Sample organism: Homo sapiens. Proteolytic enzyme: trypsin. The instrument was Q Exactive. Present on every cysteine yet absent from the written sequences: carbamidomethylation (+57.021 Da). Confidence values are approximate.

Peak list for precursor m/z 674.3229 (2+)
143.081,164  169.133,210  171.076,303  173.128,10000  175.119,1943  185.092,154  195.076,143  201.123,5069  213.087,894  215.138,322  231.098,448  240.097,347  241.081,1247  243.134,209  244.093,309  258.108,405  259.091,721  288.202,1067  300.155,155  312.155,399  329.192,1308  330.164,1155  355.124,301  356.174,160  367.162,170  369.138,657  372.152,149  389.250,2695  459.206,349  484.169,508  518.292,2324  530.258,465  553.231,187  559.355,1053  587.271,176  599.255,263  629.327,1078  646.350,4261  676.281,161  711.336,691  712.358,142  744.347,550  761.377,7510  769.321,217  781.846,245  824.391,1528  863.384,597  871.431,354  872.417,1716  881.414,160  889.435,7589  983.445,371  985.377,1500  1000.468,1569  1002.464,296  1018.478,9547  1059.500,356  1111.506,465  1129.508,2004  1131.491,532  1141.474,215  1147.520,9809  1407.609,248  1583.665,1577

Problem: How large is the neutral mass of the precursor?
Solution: Applying (m/z − 1.00728) × 2 yields 1346.631 Da.

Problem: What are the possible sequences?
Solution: SLEEQDQETLR
Reliability: almost certain, 99%
Other possibilities: none close

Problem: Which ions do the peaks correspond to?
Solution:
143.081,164[none]  169.133,210[none]  171.076,303[none]  173.128,10000[a(2)]  175.119,1943[y(1)]  185.092,154[none]  195.076,143[none]  201.123,5069[b(2)]  213.087,894[int(ET-H2O)]  215.138,322[int(TL)]  231.098,448[int(ET)]  240.097,347[int(EQ-H2O)]  241.081,1247[int(EE-H2O)]  243.134,209[int(LE)]  244.093,309[int(QD)]  258.108,405[int(EQ)]  259.091,721[int(EE)]  288.202,1067[y(2)]  300.155,155[none]  312.155,399[b(3)-H2O]  329.192,1308[none]  330.164,1155[b(3)]  355.124,301[none]  356.174,160[none]  367.162,170[none]  369.138,657[none]  372.152,149[int(QDQ)]  389.250,2695[y(3)]  459.206,349[b(4)]  484.169,508[none]  518.292,2324[y(4)]  530.258,465[none]  553.231,187[none]  559.355,1053[none]  587.271,176[b(5)]  599.255,263[none]  629.327,1078[y(5)-NH3]  646.350,4261[y(5)]  676.281,161[none]  711.336,691[none]  712.358,142[none]  744.347,550[y(6)-NH3]  761.377,7510[y(6)]  769.321,217[none]  781.846,245[none]  824.391,1528[none]  863.384,597[none]  871.431,354[y(7)-H2O]  872.417,1716[none]  881.414,160[none]  889.435,7589[y(7)]  983.445,371[none]  985.377,1500[none]  1000.468,1569[y(8)-H2O]  1002.464,296[none]  1018.478,9547[y(8)]  1059.500,356[none]  1111.506,465[none]  1129.508,2004[y(9)-H2O]  1131.491,532[none]  1141.474,215[none]  1147.520,9809[y(9)]  1407.609,248[none]  1583.665,1577[none]

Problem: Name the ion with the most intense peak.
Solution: Peak m/z 173.128 -> a(2): the first 2 residues (SL), charge 1+, minus CO.